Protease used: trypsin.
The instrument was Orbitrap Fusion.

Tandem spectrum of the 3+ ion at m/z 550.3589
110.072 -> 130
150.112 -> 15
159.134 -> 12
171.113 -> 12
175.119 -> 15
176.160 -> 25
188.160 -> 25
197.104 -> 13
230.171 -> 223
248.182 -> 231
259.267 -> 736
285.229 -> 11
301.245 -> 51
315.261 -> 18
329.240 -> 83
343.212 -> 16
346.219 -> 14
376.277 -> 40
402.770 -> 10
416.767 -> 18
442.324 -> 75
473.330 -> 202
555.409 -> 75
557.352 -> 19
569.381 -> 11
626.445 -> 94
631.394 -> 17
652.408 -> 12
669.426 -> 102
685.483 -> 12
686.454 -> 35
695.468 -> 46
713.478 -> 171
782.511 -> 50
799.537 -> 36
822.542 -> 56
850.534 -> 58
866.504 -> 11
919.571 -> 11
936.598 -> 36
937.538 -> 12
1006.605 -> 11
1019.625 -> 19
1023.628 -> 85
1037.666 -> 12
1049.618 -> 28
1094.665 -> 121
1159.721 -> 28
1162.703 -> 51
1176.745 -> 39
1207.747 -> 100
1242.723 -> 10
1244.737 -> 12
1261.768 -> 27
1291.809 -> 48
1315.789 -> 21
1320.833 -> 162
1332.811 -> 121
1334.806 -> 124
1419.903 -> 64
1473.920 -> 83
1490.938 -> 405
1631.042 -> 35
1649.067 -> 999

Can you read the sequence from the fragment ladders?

Precursor m/z 550.3589 at 3+ works out to 1648.055 Da neutral mass.

Start at 19.018 (water plus a proton) and follow the y series from the C-terminus:
y1 376.277: +357.259 = K(+229.16)
y2 473.330: +97.053 = P
y4 686.454: +213.124 = possibly G + R, or N + V (order not shown)
y5 799.537: +113.083 = L/I
y6 936.598: +137.061 = H
y7 1023.628: +87.030 = S
y8 1094.665: +71.037 = A
y9 1207.747: +113.082 = L/I
y10 1320.833: +113.086 = L/I
From: last y ion; to: whole peptide (MH+); difference: 328.23 = V with the terminal +229.16

The b series goes from the N-terminus, and its starting value is a proton (1.007):
b1 329.240: +328.233 = V with the terminal +229.16
b2 442.324: +113.084 = L/I
b3 555.409: +113.085 = L/I
b4 626.445: +71.036 = A
b5 713.478: +87.033 = S
b6 850.534: +137.056 = H
b? 1176.745: +326.211 = a gap that this step does not resolve
What remains between the final b ion and the whole peptide (MH+, less water)? 454.31 = possibly K(+229.16) + P (order not shown)

These singly charged ions give only part of the sequence: (tmt)-VLLASHL[gap 213.124]PK(tmt). L = Leu or Ile.

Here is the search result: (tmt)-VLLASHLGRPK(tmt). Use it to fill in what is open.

Gap 213.124 -> GR (213.123)
The whole peptide comes to 1648.055 Da, against 1648.055 measured.

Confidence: confident
Explained peaks: 376.277 y1, 473.330 y2, 686.454 y4, 799.537 y5, 936.598 y6, 1023.628 y7, 1094.665 y8, 1207.747 y9, 1320.833 y10, 329.240 b1, 442.324 b2, 555.409 b3, 626.445 b4, 713.478 b5, 850.534 b6, 1176.745 b9, 669.426 y4-NH3, 782.511 y5-NH3, 919.571 y6-NH3, 1006.605 y7-NH3, 652.408 y10-NH3 2+, 695.468 b5-H2O, 416.767 b6-H2O 2+, 1159.721 b9-NH3, 301.245 a1, 685.483 a5, 822.542 a6, 1649.067 p, 110.072 imm H, 230.171 intact tag